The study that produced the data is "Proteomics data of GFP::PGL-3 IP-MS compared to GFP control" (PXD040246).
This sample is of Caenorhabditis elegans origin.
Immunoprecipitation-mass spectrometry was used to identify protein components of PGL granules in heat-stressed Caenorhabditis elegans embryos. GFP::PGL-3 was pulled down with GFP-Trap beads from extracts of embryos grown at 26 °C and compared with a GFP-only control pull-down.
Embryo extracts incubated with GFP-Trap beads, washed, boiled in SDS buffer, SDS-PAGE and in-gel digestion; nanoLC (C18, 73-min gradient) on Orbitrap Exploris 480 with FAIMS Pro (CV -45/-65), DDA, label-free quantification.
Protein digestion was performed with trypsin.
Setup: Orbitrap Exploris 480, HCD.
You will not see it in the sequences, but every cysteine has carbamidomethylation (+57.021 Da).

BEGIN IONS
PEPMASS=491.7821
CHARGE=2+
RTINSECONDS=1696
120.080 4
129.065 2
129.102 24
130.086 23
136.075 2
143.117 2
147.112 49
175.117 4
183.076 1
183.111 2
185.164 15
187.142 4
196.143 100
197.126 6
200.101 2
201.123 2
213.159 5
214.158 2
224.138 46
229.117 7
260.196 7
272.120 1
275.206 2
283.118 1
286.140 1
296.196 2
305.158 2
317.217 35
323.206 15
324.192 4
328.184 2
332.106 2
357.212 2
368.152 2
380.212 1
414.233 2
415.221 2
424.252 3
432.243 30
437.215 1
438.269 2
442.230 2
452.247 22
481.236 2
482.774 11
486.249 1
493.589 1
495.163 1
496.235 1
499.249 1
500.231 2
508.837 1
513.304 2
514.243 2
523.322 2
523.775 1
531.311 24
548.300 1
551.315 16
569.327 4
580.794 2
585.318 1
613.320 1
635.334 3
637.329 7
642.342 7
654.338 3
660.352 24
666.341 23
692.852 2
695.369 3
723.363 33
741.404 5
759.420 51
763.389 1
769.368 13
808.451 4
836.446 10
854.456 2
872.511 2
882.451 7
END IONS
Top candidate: none found